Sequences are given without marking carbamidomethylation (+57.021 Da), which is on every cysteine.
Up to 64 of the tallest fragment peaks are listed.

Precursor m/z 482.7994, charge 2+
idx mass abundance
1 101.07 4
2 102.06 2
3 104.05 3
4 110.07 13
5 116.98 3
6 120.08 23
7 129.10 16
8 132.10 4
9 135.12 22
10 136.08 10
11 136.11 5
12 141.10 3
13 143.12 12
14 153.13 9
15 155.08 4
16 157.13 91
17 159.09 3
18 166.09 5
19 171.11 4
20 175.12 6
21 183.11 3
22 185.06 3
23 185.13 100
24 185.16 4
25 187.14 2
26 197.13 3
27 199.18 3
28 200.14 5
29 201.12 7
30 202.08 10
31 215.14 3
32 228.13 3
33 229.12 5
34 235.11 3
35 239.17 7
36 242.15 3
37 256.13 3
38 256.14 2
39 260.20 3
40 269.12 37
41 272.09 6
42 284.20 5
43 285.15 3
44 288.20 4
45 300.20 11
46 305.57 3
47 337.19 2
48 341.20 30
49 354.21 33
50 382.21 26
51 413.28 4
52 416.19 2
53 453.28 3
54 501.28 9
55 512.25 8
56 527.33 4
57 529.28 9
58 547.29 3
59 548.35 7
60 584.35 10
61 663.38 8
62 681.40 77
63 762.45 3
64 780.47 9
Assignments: [(153.13, "y1 +K(+6)"), (300.20, "y2 +F"), (413.28, "y3 +I"), (527.33, "y4 +N"), (584.35, "y5 +G"), (681.40, "y6 +P"), (341.20, "y6 2+"), (780.47, "y7 +V"), (185.13, "b2 +AL"), (284.20, "b3 +V"), (135.12, "y1-H2O"), (136.11, "y1-NH3"), (157.13, "a2"), (155.08, "int. PG"), (197.13, "int. VP"), (200.14, "int. NI-CO"), (228.13, "int. NI"), (269.12, "int. PGN"), (285.15, "int. GNI"), (382.21, "int. PGNI"), (529.28, "int. PGNIF"), (120.08, "imm F")]
Peptide: ALVPGNIFK(+6)
Conf.: 99%
Mods: a heavy SILAC label on K9; Elemental formula: C40[13C]6H75N11O11; Matched intensity: 67%; Cleavages seen: 7 of 8; Measured neutral mass: 963.584 Da; Residues whose order the peaks leave open: A1-L2

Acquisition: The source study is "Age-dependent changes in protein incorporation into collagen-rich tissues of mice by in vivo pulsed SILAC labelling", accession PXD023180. organism=Mus musculus. Sample conditions: treatment: pulsed SILAC heavy lysine diet. The protein sample was treated with trypsin for digestion. MS/MS fragmentation: HCD.